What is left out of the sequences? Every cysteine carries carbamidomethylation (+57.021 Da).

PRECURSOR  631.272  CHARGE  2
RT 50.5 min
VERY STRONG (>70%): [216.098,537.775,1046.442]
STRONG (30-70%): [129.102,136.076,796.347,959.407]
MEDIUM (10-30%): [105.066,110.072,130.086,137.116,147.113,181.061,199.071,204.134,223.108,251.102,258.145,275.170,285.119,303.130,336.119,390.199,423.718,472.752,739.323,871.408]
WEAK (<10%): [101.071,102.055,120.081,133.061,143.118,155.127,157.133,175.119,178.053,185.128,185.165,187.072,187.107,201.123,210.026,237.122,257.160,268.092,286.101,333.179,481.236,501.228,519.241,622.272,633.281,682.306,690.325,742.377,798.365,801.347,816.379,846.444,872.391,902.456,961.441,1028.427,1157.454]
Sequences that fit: {"SQSYGGYEN[+0.9840]QK": 0.99}
Elemental formula: C53H76N14O22
Species: Homo sapiens
Order not fixed by the main ion series: S1-Q2
Matched peaks: 101.071 (imm Q), 102.055 (imm E), 129.102 (y1-H2O), 130.086 (y1-NH3), 136.076 (imm Y), 147.113 (y1), 199.071 (b2-NH3), 216.098 (b2), 223.108 (int SY-CO), 251.102 (int SY), 257.160 (y2-H2O), 258.145 (y2-NH3), 275.170 (y2), 285.119 (b3-H2O), 286.101 (b3-NH3), 303.130 (b3), 390.199 (y3), 501.228 (y4-H2O), 519.241 (y4), 682.306 (y5), 739.323 (y6), 796.347 (y7), 959.407 (y8), 1028.427 (y9-H2O), 1046.442 (y9)

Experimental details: Sample origin: Homo sapiens. Experimental condition: material: FFPE prostate tissue; extract: whole cell protein extract; method: super-SILAC spike-in, SAX fractionation, Q Exactive. Tandem mass spectra were obtained by HCD.